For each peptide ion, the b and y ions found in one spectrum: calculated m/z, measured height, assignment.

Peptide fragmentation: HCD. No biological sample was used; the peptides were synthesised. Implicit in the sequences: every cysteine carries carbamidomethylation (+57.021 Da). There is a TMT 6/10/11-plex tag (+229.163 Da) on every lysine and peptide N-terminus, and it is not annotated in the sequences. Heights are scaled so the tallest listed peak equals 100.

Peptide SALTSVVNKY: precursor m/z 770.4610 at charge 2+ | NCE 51
(887.540, 2) = b7
(788.472, 3) = b6
(752.450, 3) = y4
(689.403, 27) = b5
(653.382, 12) = y3
(602.371, 34) = b4
(539.339, 7) = y2
(501.323, 52) = b3
(388.239, 99) = b2
(317.202, 100) = b1

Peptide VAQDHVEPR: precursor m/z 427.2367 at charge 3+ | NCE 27
(780.420, 4) = b5
(752.369, 4) = y6
(643.361, 53) = b4
(637.342, 10) = y5
(528.334, 11) = b3
(504.769, 71) = b7²⁺
(500.283, 53) = y4
(476.236, 3) = y8²⁺
(440.248, 27) = b6²⁺
(401.214, 28) = y3
(400.276, 9) = b2
(390.714, 89) = b5²⁺
(329.239, 4) = b1
(319.174, 31) = y5²⁺
(272.172, 100) = y2
(175.119, 10) = y1

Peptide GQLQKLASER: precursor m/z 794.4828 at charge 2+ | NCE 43
(1173.715, 4) = y8
(1126.735, 6) = b6
(1060.631, 5) = y7
(1013.651, 10) = b5
(932.573, 7) = y6
(707.427, 8) = b9²⁺
(656.393, 50) = b4
(651.391, 3) = y9²⁺
(642.906, 4) = b8²⁺
(599.390, 25) = b7²⁺
(575.315, 17) = y5
(563.871, 25) = b6²⁺
(528.334, 35) = b3
(507.329, 32) = b5²⁺
(462.231, 19) = y4
(415.250, 80) = b2
(391.194, 13) = y3
(304.162, 9) = y2
(287.192, 42) = b1
(175.119, 100) = y1

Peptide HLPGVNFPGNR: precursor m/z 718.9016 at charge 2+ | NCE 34
(1262.684, 5) = b10
(1070.574, 28) = y10
(994.567, 6) = b7
(957.490, 100) = y9
(860.437, 3) = y8
(847.499, 4) = b6
(733.456, 3) = b5
(704.347, 9) = y6
(480.313, 54) = b2
(479.249, 3) = y9²⁺
(443.236, 13) = y4
(367.229, 66) = b1
(175.119, 17) = y1

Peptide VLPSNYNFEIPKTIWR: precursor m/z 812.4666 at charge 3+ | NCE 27
(1406.752, 4) = b10
(1293.668, 13) = b9
(1271.767, 3) = y8
(1142.725, 9) = y7
(1131.140, 10) = b15²⁺
(1054.081, 36) = y15²⁺
(1038.101, 5) = b14²⁺
(1029.641, 40) = y6
(1017.557, 14) = b7
(997.539, 67) = y14²⁺
(981.559, 5) = b13²⁺
(931.035, 5) = b12²⁺
(903.514, 9) = b6
(848.475, 8) = y11²⁺
(766.943, 8) = y10²⁺
(740.450, 27) = b5
(709.922, 11) = y9²⁺
(636.387, 9) = y8²⁺
(626.407, 5) = b4
(575.330, 5) = y4
(571.866, 64) = y7²⁺
(515.324, 44) = y6²⁺
(474.282, 3) = y3
(442.323, 100) = b2
(361.198, 6) = y2
(329.239, 68) = b1
(175.119, 27) = y1

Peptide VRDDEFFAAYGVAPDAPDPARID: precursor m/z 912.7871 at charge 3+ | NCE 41
(1500.732, 3) = b11
(1293.643, 2) = y13
(1280.647, 5) = b9
(1209.610, 5) = b8
(1138.573, 5) = b7
(1137.553, 3) = y11
(1066.516, 6) = y10
(991.505, 5) = b6
(969.464, 3) = y9
(854.437, 17) = y8
(844.436, 4) = b5
(783.400, 6) = y7
(750.870, 8) = b11²⁺
(722.359, 4) = b10²⁺
(715.394, 8) = b4
(686.347, 2) = y6
(640.827, 27) = b9²⁺
(605.309, 40) = b8²⁺
(600.367, 3) = b3
(571.320, 100) = y5
(569.790, 30) = b7²⁺
(496.256, 11) = b6²⁺
(485.340, 2) = b2
(474.267, 1) = y4
(422.722, 10) = b5²⁺
(403.230, 2) = y3
(358.200, 17) = b4²⁺
(329.239, 2) = b1
(300.687, 4) = b3²⁺
(247.129, 1) = y2

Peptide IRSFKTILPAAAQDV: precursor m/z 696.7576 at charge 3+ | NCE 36
(1417.930, 4) = b8
(1304.845, 1) = b7
(986.093, 6) = b14²⁺
(928.580, 6) = b13²⁺
(864.550, 32) = b12²⁺
(829.032, 68) = b11²⁺
(793.513, 70) = b10²⁺
(757.995, 14) = b9²⁺
(709.468, 100) = b8²⁺
(671.336, 3) = y7
(652.926, 52) = b7²⁺
(596.384, 14) = b6²⁺
(545.860, 3) = b5²⁺
(499.355, 2) = b2
(432.209, 1) = y4
(361.172, 6) = y3
(343.254, 2) = b1
(250.181, 1) = b2²⁺
(233.113, 24) = y2
(118.086, 16) = y1

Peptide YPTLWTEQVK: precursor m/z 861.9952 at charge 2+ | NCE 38
(1347.715, 4) = b9
(1330.757, 41) = y9
(1248.646, 7) = b8
(1233.704, 4) = y8
(1132.656, 9) = y7
(1120.588, 7) = b7
(1019.572, 25) = y6
(991.545, 5) = b6
(890.497, 12) = b5
(833.493, 32) = y5
(732.445, 23) = y4
(704.418, 25) = b4
(603.403, 26) = y3
(591.334, 19) = b3
(490.286, 4) = b2
(475.344, 23) = y2
(393.234, 100) = b1
(376.276, 56) = y1

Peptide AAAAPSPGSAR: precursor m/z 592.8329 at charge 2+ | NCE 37
(939.510, 13) = b9
(884.458, 71) = y10
(852.478, 7) = b8
(813.421, 45) = y9
(742.384, 33) = y8
(698.403, 71) = b6
(671.347, 72) = y7
(611.371, 5) = b5
(574.294, 5) = y6
(514.319, 100) = b4
(487.262, 17) = y5
(443.282, 62) = b3
(372.244, 40) = b2
(333.188, 3) = y3
(301.207, 39) = b1
(246.156, 7) = y2
(175.119, 64) = y1